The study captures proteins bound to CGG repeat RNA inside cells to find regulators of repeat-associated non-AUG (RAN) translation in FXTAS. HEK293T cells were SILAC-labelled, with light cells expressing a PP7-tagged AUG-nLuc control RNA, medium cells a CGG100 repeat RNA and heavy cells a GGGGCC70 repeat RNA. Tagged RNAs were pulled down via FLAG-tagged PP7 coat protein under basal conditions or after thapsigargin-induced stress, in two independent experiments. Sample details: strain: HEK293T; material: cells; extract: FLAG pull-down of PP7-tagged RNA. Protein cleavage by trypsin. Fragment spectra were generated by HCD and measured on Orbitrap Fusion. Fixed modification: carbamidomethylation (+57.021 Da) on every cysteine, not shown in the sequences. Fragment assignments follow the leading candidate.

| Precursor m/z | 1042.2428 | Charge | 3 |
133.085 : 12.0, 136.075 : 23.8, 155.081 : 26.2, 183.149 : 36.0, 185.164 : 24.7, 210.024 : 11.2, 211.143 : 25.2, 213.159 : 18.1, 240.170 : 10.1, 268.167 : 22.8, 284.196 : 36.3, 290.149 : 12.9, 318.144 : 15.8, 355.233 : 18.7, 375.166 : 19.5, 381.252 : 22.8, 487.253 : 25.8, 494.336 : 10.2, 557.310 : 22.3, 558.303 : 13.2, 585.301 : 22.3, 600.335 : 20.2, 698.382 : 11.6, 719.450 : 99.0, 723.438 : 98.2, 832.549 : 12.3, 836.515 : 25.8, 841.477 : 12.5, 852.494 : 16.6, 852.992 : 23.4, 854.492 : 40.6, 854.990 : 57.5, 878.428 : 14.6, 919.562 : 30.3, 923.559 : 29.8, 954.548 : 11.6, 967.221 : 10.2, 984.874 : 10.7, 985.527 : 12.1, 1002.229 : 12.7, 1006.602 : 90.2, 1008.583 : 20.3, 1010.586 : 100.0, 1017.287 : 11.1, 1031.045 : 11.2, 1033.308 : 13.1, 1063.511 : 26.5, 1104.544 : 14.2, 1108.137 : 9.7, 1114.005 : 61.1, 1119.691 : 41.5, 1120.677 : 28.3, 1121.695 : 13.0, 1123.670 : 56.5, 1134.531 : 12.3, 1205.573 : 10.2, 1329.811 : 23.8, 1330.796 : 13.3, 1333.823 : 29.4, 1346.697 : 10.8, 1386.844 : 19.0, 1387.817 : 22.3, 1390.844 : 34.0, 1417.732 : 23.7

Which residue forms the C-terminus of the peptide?
Arginine, written R.

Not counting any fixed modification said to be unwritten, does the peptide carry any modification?
Modified: yes (a heavy SILAC label on R29).

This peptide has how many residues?
29 residues.

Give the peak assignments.
- 723.438: y6
- 836.515: y7
- 923.559: y8
- 1010.586: y9
- 1123.670: y10
- 1333.823: y12
- 1390.844: y13
- 854.492: y16²⁺
- 213.159: b2
- 284.196: b3
- 355.233: b4
- 841.477: b8
- 1346.697: b12
- 1417.732: b13
- 185.164: a2
- 268.167: GPI internal
- 318.144: PGY internal
- 375.166: PGYG internal
- 381.252: GPII internal
- 487.253: PLFE internal
- 585.301: PGYGPI internal
- 600.335: PLFEL internal
- 136.075: immonium Y
- 854.990: y16²⁺ M+1

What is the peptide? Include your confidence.
LVAAPLFELYDNAPGYGPIISSLPQLLSR(+10) (probable)

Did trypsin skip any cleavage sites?
No missed cleavages.

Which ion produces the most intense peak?
m/z: 1010.586 | Ion: y9 | Description: the last 9 residues (SSLPQLLSR), charge 1+

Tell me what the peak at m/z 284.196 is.
The ion at m/z 284.196 is b3, corresponding to the first 3 residues (LVA), charge 1+.

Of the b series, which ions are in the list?
b2, b3, b4, b8, b12 and b13.